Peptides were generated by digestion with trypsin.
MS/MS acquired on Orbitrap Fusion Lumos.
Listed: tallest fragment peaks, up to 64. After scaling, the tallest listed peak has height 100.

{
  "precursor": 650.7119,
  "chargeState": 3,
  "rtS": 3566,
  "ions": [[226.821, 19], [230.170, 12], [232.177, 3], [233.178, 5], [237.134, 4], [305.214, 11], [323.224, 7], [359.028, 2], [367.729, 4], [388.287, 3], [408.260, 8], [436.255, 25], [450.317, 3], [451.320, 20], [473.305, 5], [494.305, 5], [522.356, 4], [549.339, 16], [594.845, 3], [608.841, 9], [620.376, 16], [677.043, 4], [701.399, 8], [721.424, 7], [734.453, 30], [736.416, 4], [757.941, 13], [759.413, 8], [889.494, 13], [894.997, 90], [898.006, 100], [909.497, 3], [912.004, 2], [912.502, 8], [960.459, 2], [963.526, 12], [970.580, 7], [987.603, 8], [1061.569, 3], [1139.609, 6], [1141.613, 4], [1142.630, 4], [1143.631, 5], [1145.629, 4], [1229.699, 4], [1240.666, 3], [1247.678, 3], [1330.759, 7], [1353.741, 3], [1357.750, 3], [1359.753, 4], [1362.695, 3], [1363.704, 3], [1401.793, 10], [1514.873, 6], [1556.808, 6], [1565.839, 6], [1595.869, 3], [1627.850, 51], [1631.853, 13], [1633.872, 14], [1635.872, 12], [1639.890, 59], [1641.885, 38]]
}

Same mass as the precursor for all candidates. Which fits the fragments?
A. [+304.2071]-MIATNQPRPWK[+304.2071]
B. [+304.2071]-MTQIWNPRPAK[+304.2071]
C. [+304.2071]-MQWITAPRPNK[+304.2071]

[+304.2071]-MIATNQPRPWK[+304.2071], choice A. Matched ions (b and y): 17 for A, 5 for B and 4 for C.

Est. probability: 0.99
What each peak is: {"451.320": "y1", "734.453": "y3", "367.729": "y3^2+", "987.603": "y5", "494.305": "y5^2+", "1229.699": "y7", "1330.759": "y8", "1401.793": "y9", "701.399": "y9^2+", "1514.873": "y10", "757.941": "y10^2+", "436.255": "b1", "549.339": "b2", "620.376": "b3", "721.424": "b4", "963.526": "b6", "608.841": "b8^2+", "970.580": "y5-NH3", "408.260": "a1", "305.214": "intact tag"}